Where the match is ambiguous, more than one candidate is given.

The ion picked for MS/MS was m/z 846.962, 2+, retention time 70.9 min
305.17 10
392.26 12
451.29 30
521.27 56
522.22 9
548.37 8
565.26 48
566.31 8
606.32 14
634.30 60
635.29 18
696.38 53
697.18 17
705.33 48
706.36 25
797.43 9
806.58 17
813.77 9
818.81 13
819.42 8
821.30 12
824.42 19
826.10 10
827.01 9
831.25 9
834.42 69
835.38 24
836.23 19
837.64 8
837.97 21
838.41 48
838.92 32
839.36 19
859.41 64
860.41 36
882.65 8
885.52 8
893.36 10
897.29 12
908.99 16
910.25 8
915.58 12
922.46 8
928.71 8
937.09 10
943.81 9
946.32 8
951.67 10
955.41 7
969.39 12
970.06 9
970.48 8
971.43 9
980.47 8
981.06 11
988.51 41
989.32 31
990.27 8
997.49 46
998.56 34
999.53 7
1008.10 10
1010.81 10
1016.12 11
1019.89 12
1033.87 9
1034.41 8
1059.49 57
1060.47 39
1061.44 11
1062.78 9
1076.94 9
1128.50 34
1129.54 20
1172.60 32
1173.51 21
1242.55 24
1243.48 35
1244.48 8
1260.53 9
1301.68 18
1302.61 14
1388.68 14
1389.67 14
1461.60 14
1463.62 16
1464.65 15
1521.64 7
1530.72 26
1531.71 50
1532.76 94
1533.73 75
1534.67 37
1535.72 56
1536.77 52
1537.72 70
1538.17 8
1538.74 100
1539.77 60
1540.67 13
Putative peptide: (tmtpro)-SEIAEYMNK(tmtpro) (prob. 99%)
Modified residues: a TMTpro tag on the N-terminus and a TMTpro tag on K9; Calculated monoisotopic mass: 1691.9050 Da; Share of listed intensity explained: 46%; Bonds covered: 8 of 8; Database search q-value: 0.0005; Measured neutral mass: 1691.909 Da
Annotated peaks: b(1) at 392.26, y(1) at 451.29, b(2) at 521.27, b(2) M+1 at 522.22, y(2)-NH3 at 548.37, y(2) at 565.26, y(2) M+1 at 566.31, a(3) at 606.32, b(3) at 634.30, b(3) M+1 at 635.29, y(3) at 696.38, y(3) M+1 at 697.18, b(4) at 705.33, b(4) M+1 at 706.36, b(5) at 834.42, b(5) M+1 at 835.38, prec-H2O^2+ at 837.97, prec-NH3^2+ at 838.92, y(4) at 859.41, y(4) M+1 at 860.41, y(5)-NH3 at 971.43, b(6)-NH3 at 980.47, y(5) at 988.51, y(5) M+1 at 989.32, b(6) at 997.49, b(6) M+1 at 998.56, y(6) at 1059.49, y(6) M+1 at 1060.47, b(7) at 1128.50, b(7) M+1 at 1129.54, y(7) at 1172.60, y(7) M+1 at 1173.51, b(8) at 1242.55, y(8) at 1301.68, y(8) M+1 at 1302.61

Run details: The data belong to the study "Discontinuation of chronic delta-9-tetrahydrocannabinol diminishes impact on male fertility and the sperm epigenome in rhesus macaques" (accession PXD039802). Sample source (organism): Macaca mulatta. Sample details: run type: fraction series; material: seminal fluid; mixed conditions: pre-THC, moderate THC, heavy THC and post-discontinuation samples plus pooled reference. Digestion was done with trypsin. Acquisition instrument: Orbitrap Fusion. Fragments were measured at unit resolution, so match them within 0.5 m/z.